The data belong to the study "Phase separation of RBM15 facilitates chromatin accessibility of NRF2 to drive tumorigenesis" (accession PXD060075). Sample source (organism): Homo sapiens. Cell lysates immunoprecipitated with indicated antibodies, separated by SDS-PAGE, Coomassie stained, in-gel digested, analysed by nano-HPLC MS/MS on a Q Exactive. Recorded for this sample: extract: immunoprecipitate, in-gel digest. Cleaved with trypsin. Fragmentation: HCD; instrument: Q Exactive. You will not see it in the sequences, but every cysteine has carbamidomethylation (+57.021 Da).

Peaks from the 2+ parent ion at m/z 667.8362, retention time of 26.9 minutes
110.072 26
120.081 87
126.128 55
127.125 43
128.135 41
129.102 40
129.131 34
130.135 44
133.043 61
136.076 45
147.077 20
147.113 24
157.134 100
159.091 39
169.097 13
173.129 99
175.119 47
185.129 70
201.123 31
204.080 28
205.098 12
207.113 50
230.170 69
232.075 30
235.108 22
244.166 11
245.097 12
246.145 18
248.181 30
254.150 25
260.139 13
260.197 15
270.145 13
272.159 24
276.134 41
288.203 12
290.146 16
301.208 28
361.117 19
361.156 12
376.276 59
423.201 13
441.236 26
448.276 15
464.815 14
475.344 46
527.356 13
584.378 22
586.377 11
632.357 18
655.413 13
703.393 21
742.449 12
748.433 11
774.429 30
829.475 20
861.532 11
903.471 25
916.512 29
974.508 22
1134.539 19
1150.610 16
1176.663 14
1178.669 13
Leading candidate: SICAEAALCALR [fairly confident]
Modified residues: only the fixed ones
Cleavages seen: 8 of 11
Organism: Homo sapiens
Neutral mass: 1333.658 Da
Explained peaks:
  133.043 imm C(cam)
  173.129 a2
  175.119 y1
  201.123 b2
  288.203 y2
  361.156 b3
  632.357 y5
  703.393 y6
  774.429 y7
  903.471 y8
  974.508 y9
  1134.539 y10